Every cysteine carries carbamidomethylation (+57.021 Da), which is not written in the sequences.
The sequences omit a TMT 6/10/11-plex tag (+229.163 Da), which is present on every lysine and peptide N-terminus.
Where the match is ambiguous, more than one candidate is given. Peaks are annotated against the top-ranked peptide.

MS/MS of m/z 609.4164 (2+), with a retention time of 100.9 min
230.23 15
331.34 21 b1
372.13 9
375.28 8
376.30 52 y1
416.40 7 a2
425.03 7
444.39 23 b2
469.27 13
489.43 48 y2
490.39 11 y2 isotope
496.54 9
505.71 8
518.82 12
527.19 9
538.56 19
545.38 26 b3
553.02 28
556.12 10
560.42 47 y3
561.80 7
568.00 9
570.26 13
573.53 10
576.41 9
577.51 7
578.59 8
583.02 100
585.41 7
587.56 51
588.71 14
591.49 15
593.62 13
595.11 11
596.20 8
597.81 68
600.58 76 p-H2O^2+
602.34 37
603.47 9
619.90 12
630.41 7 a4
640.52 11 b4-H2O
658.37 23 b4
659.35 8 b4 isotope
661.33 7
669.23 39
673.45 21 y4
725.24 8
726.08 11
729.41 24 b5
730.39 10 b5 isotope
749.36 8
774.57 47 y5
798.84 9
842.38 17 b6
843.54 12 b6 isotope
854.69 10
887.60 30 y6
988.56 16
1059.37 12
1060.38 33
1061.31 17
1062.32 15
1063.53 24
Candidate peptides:
  TITIALK (prob. 0.85)
  TLTLAIK (prob. 0.15)
These differ only by I and L, which have the same mass.
Molecular formula: C51[13C]8H106N10[15N]2O14; Precursor error: +1.8 ppm; Explained intensity: 41%; Order taken from the database: none

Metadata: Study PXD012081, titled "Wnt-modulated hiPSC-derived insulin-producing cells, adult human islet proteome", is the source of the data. The sample comes from Homo sapiens. Sample details: run type: fraction series; material: hiPSC-derived pancreatic endocrine cells and adult pancreatic islets (mixed in TMT pool); extract: basic pH reversed-phase peptide fraction. The digestion used trypsin. Note that the data were acquired on Orbitrap Fusion with CID fragmentation. Fragment masses are of low resolution, good to about 0.5 m/z.